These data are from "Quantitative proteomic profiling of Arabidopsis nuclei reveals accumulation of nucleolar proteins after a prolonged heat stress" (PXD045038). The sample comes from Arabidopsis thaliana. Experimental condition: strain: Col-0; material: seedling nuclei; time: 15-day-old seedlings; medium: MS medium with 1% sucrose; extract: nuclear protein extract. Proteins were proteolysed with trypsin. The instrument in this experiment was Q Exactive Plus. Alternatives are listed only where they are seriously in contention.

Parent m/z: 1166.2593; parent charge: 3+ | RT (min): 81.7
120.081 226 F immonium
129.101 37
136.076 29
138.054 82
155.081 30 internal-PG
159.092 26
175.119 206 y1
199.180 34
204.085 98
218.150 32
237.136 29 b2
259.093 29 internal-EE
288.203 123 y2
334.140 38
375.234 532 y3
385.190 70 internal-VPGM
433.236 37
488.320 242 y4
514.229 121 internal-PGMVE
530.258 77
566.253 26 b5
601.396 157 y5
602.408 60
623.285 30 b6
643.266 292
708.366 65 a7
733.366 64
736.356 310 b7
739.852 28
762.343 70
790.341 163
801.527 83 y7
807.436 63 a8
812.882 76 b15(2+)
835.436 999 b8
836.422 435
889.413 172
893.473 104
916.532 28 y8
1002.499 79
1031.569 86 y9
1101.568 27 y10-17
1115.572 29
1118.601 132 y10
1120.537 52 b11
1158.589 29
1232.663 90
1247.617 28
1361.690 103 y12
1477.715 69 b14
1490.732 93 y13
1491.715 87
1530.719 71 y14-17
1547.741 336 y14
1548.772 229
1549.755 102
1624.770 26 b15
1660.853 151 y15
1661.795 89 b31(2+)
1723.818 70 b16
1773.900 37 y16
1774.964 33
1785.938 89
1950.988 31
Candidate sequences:
#1 HVEEAGIVPGMVEEFVIIGENESDDSLLLSLR (99%)
PTMs: none; Formula: C153H246N38O53S; Theoretical neutral mass: 3495.7443 Da; Precursor error: +3.4 ppm; Share of listed intensity explained: 64%; Cleavages seen: 22 of 31; Measured neutral mass: 3495.756 Da; Order not fixed by the main ion series: H1-V2, E3-A5, P9-M11, V12-E14, N21-E22, S26-L27